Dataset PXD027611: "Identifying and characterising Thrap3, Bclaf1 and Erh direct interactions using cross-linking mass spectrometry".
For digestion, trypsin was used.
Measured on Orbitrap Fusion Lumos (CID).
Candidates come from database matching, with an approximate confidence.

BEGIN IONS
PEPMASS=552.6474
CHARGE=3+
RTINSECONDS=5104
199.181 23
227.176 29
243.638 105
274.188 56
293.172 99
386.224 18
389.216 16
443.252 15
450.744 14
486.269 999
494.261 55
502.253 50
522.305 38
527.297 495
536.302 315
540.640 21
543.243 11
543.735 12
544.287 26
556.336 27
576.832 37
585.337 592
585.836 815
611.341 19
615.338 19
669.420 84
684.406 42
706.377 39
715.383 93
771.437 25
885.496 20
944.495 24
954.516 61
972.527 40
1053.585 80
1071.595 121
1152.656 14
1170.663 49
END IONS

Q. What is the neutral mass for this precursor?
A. 1654.920 Da, where the mass equals 3 times (m/z − 1.00728).

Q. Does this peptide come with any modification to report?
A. No, none to report.

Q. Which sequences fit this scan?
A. LISEILSESVVPDVR - 99%

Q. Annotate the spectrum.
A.
m/z 486.269: y4
m/z 585.337: y5
m/z 1071.595: b10
m/z 243.638: y4²⁺
m/z 293.172: y5²⁺
m/z 715.383: y13²⁺
m/z 669.420: b6
m/z 1053.585: b10-H2O
m/z 954.516: b9-H2O
m/z 274.188: y2
m/z 494.261: y9²⁺
m/z 1170.663: b11
m/z 684.406: y6
m/z 972.527: b9
m/z 706.377: y13-H2O²⁺
m/z 227.176: b2
m/z 556.336: b5
m/z 771.437: y7
m/z 199.181: a2
m/z 885.496: b8
m/z 386.224: y7²⁺
m/z 389.216: y3
m/z 443.252: b4
m/z 1152.656: b11-H2O
m/z 450.744: y8²⁺

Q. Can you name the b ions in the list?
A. b2, b4, b5, b6, b8, b9, b10 and b11.

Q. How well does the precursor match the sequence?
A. theoretical_mz=552.6453; error=+3.8 ppm.

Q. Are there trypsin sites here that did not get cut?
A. No missed sites.